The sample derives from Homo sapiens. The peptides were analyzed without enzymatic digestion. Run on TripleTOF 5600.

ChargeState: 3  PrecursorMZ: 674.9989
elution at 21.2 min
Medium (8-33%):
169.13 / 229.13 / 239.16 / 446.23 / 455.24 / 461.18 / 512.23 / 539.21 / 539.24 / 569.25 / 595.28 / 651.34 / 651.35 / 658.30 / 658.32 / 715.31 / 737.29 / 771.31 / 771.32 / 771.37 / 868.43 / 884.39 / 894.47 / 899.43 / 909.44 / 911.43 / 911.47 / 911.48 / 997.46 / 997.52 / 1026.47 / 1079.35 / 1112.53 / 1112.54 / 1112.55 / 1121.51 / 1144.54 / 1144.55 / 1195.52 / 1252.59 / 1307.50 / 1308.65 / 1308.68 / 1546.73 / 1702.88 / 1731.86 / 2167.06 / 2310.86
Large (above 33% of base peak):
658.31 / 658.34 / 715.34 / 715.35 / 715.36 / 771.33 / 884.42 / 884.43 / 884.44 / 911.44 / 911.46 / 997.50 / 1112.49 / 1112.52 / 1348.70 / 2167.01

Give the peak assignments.
446.23 [y4]; 512.23 [PHNY internal]; 569.25 [b5]; 658.32 [y6]; 715.34 [y7]; 771.32 [b7]; 884.42 [b8]; 911.46 [y9]; 997.50 [b9]; 1026.47 [y10]; 1112.52 [b10]; 1308.65 [b12]; 1731.86 [y16]

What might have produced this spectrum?
GPHNYCVILDPVGPDGKNQ [high, 99%]

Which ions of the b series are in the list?
b5, b7, b8, b9, b10 and b12.

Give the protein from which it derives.
Major vault protein (MVP, Q14764), residues 277 to 295.